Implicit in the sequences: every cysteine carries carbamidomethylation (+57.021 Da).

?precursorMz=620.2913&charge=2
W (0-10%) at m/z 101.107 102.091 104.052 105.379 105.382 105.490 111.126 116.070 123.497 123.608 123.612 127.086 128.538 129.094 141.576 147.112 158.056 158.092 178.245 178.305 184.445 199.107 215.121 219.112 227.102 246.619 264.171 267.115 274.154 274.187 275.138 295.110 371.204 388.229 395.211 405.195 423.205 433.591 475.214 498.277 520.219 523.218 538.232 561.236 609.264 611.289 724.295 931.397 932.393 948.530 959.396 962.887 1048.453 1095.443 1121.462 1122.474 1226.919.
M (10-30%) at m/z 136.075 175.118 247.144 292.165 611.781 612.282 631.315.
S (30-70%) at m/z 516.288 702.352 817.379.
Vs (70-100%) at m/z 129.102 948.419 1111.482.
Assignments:
175.12,y1 +R
274.19,y2 +V
388.23,y3 +N
516.29,y4 +Q
631.32,y5 +D
702.35,y6 +A
817.38,y7 +D
948.42,y8 +M
1111.48,y9 +Y
292.17,b2 +KY
423.21,b3 +M
538.23,b4 +D
609.26,b5 +A
724.30,b6 +D
158.09,y1-NH3
371.20,y3-NH3
498.28,y4-H2O
931.40,y8-NH3
274.15,b2-H2O
275.14,b2-NH3
405.20,b3-H2O
520.22,b4-H2O
101.11,a1
264.17,a2
395.21,a3
611.29,p-H2O^2
611.78,p-NH3^2
267.12,int. YM-CO
295.11,int. YM
104.05,immonium M
136.08,immonium Y
612.28,p-NH3^2 iso1
932.39,y8-NH3 iso1
Ranking:
* KYMDADQNVR 99%
Modifications: none
Precursor error: -2.7 ppm
Neutral mass: 1238.568 Da
Residues whose order the peaks leave open: none

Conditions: Sample source (organism): Prevotella intermedia ATCC 25611 = DSM 20706. Conditions of this sample: strain: ATCC 25611; medium: brain-heart infusion and tryptic soy broth with hemin, vitamin K and cysteine; time: 24 h growth. Digested with trypsin. The peptide ions were fragmented by HCD; the mass spectrometer was Orbitrap Fusion Lumos.